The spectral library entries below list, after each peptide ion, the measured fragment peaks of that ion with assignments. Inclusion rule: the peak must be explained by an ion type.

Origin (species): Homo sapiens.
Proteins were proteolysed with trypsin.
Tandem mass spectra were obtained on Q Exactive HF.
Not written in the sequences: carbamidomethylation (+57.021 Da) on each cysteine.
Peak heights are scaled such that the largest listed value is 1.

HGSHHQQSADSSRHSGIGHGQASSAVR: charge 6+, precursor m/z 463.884
1) pico m/z 195.088, int. 0.29 "b2"
2) pico m/z 225.098, int. 0.16 "SH internal"
3) pico m/z 274.188, int. 0.92 "y2"
4) pico m/z 278.623, int. 0.22 "b5²⁺"
5) pico m/z 287.137, int. 0.16 "QSA internal"
6) pico m/z 300.467, int. 0.26 "b8³⁺"
7) pico m/z 342.652, int. 0.60 "b6²⁺"
8) pico m/z 345.225, int. 0.80 "y3"
9) pico m/z 406.682, int. 0.49 "b7²⁺"
10) pico m/z 419.179, int. 0.44 "b4"
11) pico m/z 432.257, int. 1.00 "y4"
12) pico m/z 441.191, int. 0.55 "b8-H2O²⁺"
13) pico m/z 450.197, int. 0.49 "b8²⁺"
14) pico m/z 476.708, int. 0.15 "b9-H2O²⁺"
15) pico m/z 519.290, int. 0.32 "y5"
16) pico m/z 543.230, int. 0.35 "b10²⁺"
17) pico m/z 556.239, int. 0.31 "b5"
18) pico m/z 570.302, int. 0.15 "y12²⁺"
19) pico m/z 590.331, int. 0.26 "y6"
20) pico m/z 613.817, int. 0.18 "y13²⁺"
21) pico m/z 682.353, int. 0.30 "y14²⁺"
22) pico m/z 775.407, int. 0.50 "y8"
Confidence in the match: 0.90

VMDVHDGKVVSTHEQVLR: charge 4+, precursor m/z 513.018
1) pico m/z 175.119, int. 0.24 "y1"
2) pico m/z 187.108, int. 0.20 "VS internal"
3) pico m/z 203.121, int. 0.90 "a2"
4) pico m/z 231.116, int. 0.13 "b2"
5) pico m/z 237.134, int. 0.11 "VH internal"
6) pico m/z 247.075, int. 0.17 "MD internal"
7) pico m/z 253.093, int. 0.19 "HD internal"
8) pico m/z 288.204, int. 0.08 "y2"
9) pico m/z 346.143, int. 0.09 "b3"
10) pico m/z 352.161, int. 0.20 "DVH internal"
11) pico m/z 387.271, int. 0.08 "y3"
12) pico m/z 391.219, int. 0.33 "y6²⁺"
13) pico m/z 400.219, int. 0.10 "DGKV internal"
14) pico m/z 467.188, int. 0.08 "DVHD internal"
15) pico m/z 483.201, int. 0.08 "MDVH internal"
16) pico m/z 485.260, int. 0.23 "y8²⁺"
17) pico m/z 515.330, int. 0.26 "y4"
18) pico m/z 534.794, int. 0.21 "y9²⁺"
19) pico m/z 535.622, int. 1.00 "y14³⁺"
20) pico m/z 568.645, int. 0.43 "y15³⁺"
21) pico m/z 584.330, int. 0.15 "y10²⁺"
22) pico m/z 606.987, int. 0.88 "y16³⁺"
23) pico m/z 644.373, int. 0.48 "y5"
24) pico m/z 650.667, int. 0.83 "y17³⁺"
25) pico m/z 676.886, int. 0.27 "y12²⁺"
26) pico m/z 734.399, int. 0.43 "y13²⁺"
27) pico m/z 781.432, int. 0.26 "y6"
28) pico m/z 802.929, int. 0.24 "y14²⁺"
29) pico m/z 882.480, int. 0.14 "y7"
30) pico m/z 969.511, int. 0.36 "y8"
31) pico m/z 1068.580, int. 0.19 "y9"
32) pico m/z 1167.658, int. 0.08 "y10"
Confidence in the match: 0.99